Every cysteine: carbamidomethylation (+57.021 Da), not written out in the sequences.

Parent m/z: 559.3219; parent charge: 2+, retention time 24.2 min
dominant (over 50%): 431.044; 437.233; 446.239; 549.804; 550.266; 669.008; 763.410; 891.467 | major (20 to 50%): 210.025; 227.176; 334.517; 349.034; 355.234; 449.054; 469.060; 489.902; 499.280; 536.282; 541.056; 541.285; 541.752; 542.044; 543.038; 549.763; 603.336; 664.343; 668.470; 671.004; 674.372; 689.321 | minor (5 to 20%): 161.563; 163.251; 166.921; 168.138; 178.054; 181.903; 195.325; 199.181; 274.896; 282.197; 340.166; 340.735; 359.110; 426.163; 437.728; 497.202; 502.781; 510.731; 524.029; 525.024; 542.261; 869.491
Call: LIQVQNQFK 0.99
Modified residues: none
Calculated mass: 1116.6291 Da
Precursor error: +0.1 ppm
Bond coverage: 5 of 8
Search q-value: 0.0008
Residues the ladder does not order: N6-K9
Fragment assignments:
- 199.181: a2
- 227.176: b2
- 355.234: b3
- 437.728: y7-NH3++
- 446.239: y7++
- 502.781: y8++
- 536.282: y4
- 664.343: y5
- 763.410: y6
- 891.467: y7

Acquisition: This sample is of Staphylococcus aureus origin. The sample: strain: USA300 JE2; material: cells; medium: tryptic soy agar with 100 mM MgCl2; time: 24 h growth; extract: streptavidin enrichment of probe-labelled proteins. The peptides result from digestion with trypsin. Spectra were acquired by CID fragmentation; the instrument was LTQ Orbitrap.